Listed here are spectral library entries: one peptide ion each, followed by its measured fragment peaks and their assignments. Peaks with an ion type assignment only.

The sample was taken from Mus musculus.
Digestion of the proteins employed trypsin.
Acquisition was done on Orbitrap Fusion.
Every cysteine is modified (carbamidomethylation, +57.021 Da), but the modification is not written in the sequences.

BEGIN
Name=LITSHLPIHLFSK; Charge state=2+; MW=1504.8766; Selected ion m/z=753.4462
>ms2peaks
120.0805 : 7 (imm. F)
129.1021 : 29 (y(1)-H2O)
130.0854 : 10 (y(1)-NH3)
147.1132 : 23 (y(1))
199.1811 : 60 (a(2))
227.1751 : 29 (b(2))
234.1443 : 22 (y(2))
326.1449 : 22 (TSH internal)
348.2067 : 13 (HLP internal)
381.2136 : 39 (y(3))
461.2886 : 27 (HLPI internal)
494.2981 : 17 (y(4))
506.8030 : 24 (b(9)++)
534.3047 : 13 (b(5)-H2O)
552.3158 : 46 (b(5))
563.3454 : 21 (b(10)++)
631.3569 : 28 (y(5))
637.4026 : 18 (a(6))
640.3588 : 25 (y(11)++)
640.8657 : 40 (y(11)++ 13C)
665.4000 : 45 (b(6))
841.4984 : 94 (y(7))
842.4971 : 100 (y(7) 13C)
875.5449 : 22 (b(8))
954.5717 : 19 (y(8))
END
Assignment confidence: 0.99